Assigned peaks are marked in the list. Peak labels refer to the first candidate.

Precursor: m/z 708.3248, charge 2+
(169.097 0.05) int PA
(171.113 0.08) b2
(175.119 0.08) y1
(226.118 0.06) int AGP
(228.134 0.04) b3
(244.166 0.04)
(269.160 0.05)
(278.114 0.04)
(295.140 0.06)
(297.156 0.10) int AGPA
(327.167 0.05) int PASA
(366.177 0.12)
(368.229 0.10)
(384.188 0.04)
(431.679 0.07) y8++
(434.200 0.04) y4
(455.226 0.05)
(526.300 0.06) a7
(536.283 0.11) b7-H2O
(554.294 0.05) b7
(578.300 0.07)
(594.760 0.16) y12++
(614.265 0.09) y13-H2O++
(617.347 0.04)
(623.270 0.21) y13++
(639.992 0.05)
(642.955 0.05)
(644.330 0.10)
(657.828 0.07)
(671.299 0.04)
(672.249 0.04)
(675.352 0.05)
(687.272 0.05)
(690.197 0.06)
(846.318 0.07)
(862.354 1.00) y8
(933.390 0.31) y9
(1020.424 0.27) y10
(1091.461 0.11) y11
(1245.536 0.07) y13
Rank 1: VAGPASAPESDSGDR
Match confidence: confident
Also possible: nothing close
Modified residues: none | Bonds covered: 8 of 14 | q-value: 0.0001 | Taxon: Toxoplasma gondii | Observed mass: 1414.635 Da | Stretches of unproven order: V1-A2, P8-D11, S12-D14

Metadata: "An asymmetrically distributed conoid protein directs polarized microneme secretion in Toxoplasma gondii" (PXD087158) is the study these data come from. The sample comes from Toxoplasma gondii ME49. Conditions of this sample: extract: streptavidin enrichment of biotinylated proteins, in-gel tryptic digest. Digestion was done with trypsin.